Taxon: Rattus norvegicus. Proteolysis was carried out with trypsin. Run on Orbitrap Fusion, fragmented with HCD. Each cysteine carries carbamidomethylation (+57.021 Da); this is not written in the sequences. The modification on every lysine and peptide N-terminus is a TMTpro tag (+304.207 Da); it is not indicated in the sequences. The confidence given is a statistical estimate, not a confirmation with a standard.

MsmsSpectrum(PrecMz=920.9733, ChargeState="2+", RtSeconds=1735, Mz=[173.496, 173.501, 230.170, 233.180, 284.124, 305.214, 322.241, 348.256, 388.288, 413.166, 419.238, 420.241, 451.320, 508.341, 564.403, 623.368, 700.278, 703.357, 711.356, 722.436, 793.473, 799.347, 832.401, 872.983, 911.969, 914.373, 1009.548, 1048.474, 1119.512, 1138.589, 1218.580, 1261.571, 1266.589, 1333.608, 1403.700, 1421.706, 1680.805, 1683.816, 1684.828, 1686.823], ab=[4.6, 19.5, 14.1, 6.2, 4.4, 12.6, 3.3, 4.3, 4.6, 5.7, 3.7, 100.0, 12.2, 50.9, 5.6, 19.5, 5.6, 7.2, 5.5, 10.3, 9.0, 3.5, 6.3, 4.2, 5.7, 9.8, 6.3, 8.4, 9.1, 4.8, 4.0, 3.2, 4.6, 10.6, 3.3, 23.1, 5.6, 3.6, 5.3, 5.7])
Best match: DPGEESEAVDGK (secure, 99%)
Modified residues: only the fixed ones; Elemental formula: C65[13C]14H127N15[15N]4O30; Monoisotopic mass: 1839.9347 Da; Mass error: -1.5 ppm; Matched intensity: 73%; Cleavages seen: 8 of 11; Neutral mass: 1839.932 Da; Order not fixed by the main ion series: P2-E4, S6-E7
Identified fragments:
m/z 284.124: int(PGE)
m/z 305.214: whole tag
m/z 413.166: int(PGEE)
m/z 420.241: b1
m/z 451.320: y1
m/z 508.341: y2
m/z 623.368: y3
m/z 703.357: b4
m/z 711.356: y11²⁺
m/z 722.436: y4
m/z 793.473: y5
m/z 832.401: b5
m/z 911.969: precursor-H2O²⁺
m/z 1009.548: y7
m/z 1048.474: b7
m/z 1119.512: b8
m/z 1138.589: y8
m/z 1218.580: b9
m/z 1333.608: b10
m/z 1403.700: y11-H2O
m/z 1421.706: y11